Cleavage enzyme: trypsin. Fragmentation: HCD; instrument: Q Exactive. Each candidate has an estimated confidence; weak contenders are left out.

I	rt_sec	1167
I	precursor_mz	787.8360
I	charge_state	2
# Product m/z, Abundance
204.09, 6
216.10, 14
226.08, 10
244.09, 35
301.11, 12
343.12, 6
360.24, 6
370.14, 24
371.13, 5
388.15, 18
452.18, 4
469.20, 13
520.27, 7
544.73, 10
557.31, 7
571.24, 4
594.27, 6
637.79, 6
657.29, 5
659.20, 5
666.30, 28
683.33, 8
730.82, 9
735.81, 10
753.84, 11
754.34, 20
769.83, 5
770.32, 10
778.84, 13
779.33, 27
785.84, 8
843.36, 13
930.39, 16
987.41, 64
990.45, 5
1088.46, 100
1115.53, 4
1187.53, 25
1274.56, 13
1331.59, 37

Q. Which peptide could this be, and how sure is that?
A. NEGSVTGSC(+57.02)YC(+57.02)GKR
ID confidence: very strong, 99%

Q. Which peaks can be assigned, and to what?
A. y3 +GKR 360.24 | y4 +C(+57.02) 520.27 | y5 +Y 683.33 | y6 +C(+57.02) 843.36 | y7 +S 930.39 | y8 +G 987.41 | y9 +T 1088.46 | y9^2 544.73 | y10 +V 1187.53 | y10^2 594.27 | y11 +S 1274.56 | y11^2 637.79 | y12 +G 1331.59 | y12^2 666.30 | y13^2 +E 730.82 | b2 +NE 244.09 | b3 +G 301.11 | b4 +S 388.15 | y12-18^2 657.29 | b2-18 226.08 | b4-18 370.14 | b5-18 469.20 | b6-17 571.24 | a2 216.10 | prec-18^2 778.84

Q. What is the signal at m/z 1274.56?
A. What appears at m/z 1274.56 is y11, namely the last 11 residues (SVTGSCYCGKR), charge 1+.

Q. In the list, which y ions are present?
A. y3, y4, y5, y6, y7, y8, y9, y10, y11, y12 and y13.

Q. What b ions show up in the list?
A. b2, b3 and b4.